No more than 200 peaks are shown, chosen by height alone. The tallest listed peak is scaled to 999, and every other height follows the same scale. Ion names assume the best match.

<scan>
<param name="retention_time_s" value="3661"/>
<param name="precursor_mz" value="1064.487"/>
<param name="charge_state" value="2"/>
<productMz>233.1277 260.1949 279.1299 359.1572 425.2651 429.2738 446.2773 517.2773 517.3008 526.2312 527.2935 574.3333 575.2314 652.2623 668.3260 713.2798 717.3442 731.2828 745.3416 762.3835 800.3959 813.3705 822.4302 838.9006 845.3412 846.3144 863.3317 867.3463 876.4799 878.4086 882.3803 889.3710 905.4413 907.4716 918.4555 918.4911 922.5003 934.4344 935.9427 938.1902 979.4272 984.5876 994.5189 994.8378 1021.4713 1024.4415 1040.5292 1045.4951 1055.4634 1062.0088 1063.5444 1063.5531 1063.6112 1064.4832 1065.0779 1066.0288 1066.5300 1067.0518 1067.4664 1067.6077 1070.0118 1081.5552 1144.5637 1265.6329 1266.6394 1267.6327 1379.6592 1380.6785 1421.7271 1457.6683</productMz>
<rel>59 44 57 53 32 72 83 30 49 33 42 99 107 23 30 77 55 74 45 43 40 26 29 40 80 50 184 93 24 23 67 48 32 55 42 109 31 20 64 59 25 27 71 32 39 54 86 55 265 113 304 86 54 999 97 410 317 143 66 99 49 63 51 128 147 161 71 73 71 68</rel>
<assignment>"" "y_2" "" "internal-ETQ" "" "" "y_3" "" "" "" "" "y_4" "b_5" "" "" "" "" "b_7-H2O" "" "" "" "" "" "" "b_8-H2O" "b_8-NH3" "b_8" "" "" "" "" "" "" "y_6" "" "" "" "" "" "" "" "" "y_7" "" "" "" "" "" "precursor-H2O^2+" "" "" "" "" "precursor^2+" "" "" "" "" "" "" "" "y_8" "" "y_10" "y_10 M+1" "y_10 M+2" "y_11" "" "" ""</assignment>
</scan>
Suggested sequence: EETQSSSNPSSSWFQWIK (confidence 0.99)
Modifications: none | Elemental formula: C94H134N24O33 | Share of listed intensity explained: 42% | Cleavages seen: 9 of 17 | Precursor neutral mass: 2126.959 Da | Residues the ladder does not order: E1-S5, P9-S10, W13-F14, I17-K18

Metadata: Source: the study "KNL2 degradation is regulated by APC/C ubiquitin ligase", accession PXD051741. This sample is of Arabidopsis thaliana origin. Sample details: extract: IgG bead affinity purification, in-gel tryptic digest. Proteins were subjected to digestion with trypsin. The instrument used was maXis.